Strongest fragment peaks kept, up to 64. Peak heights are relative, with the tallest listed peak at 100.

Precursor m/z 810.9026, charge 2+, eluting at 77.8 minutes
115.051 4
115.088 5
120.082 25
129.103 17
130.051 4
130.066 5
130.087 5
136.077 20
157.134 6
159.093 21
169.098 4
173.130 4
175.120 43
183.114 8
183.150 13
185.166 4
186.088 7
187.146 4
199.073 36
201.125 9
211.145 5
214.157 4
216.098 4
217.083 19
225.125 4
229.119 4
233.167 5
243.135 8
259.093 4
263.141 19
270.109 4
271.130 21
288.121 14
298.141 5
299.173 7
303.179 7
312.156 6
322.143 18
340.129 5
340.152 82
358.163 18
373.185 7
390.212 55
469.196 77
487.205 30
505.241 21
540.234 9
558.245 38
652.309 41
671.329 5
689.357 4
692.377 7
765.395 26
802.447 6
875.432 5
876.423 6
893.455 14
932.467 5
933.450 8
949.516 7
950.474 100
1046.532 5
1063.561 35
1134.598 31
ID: (+27.99)-ELSEALGQIFDSQR 70%; alternatively ELS(+27.99)EALGQIFDSQR 15%
Protein: Galectin-3-binding protein (LGALS3BP, Q08380)
Location: 138-151
Organism: Homo sapiens
Neutral mass: 1619.791 Da
Assignments for the first candidate: 175.120 (y1), 303.179 (y2), 390.212 (y3), 505.241 (y4), 652.309 (y5), 765.395 (y6), 893.455 (y7), 950.474 (y8), 1063.561 (y9), 1134.598 (y10), 271.130 (b2), 358.163 (b3), 487.205 (b4), 558.245 (b5), 671.329 (b6), 373.185 (y3-NH3), 876.423 (y7-NH3), 932.467 (y8-H2O), 933.450 (y8-NH3), 1046.532 (y9-NH3), 340.152 (b3-H2O), 469.196 (b4-H2O), 540.234 (b5-H2O), 130.051 (a1), 243.135 (a2), 173.130 (internal LS-CO), 183.114 (internal LS-H2O), 186.088 (internal GQ), 199.073 (internal SE-H2O), 201.125 (internal LS), 216.098 (internal SQ), 217.083 (internal SE), 270.109 (internal SEA-H2O), 288.121 (internal SEA), 299.173 (internal LGQ), 120.082 (imm F)

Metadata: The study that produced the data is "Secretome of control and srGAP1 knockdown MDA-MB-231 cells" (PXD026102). The sample was prepared from Homo sapiens. Sample details: strain: MDA-MB-231; material: conditioned medium (secretome); health: breast cancer; time: 48 h conditioning. The digest was prepared with trypsin. Spectra were acquired on Q Exactive HF.